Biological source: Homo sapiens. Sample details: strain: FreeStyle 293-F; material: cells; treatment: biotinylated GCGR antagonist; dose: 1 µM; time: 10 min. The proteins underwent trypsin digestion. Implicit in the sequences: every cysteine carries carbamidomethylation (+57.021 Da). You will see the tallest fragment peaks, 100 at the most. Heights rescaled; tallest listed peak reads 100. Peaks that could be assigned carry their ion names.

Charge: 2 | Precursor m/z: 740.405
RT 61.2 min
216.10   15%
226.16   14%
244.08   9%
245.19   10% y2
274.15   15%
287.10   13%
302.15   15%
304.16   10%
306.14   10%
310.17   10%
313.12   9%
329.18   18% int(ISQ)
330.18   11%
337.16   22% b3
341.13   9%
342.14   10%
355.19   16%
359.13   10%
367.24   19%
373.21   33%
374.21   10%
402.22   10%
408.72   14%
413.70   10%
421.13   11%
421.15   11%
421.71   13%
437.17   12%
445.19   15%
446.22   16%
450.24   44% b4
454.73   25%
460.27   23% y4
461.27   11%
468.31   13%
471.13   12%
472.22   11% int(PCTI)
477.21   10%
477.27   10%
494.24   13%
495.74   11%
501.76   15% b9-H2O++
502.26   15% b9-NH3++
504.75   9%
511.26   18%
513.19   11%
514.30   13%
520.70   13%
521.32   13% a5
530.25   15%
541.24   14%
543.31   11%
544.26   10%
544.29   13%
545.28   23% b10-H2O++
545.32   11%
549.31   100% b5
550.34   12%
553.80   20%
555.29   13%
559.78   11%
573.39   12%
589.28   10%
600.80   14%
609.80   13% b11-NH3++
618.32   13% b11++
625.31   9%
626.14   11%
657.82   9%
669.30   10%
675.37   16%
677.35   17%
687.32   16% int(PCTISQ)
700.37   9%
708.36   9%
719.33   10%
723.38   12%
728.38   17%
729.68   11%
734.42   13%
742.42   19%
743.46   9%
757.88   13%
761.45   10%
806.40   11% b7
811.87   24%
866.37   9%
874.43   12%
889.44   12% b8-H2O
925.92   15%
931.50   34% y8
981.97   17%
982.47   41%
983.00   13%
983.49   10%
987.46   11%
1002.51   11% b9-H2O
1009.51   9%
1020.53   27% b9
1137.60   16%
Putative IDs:
1. AQHIVPCTISQLL: 0.98
PTMs: only the fixed ones; Calculated monoisotopic mass: 1478.7915 Da; Share of listed intensity explained: 29%; Cleavages seen: 6 of 12; Species: Homo sapiens; Observed mass: 1478.795 Da; Peptide ends: one end was not made by the enzyme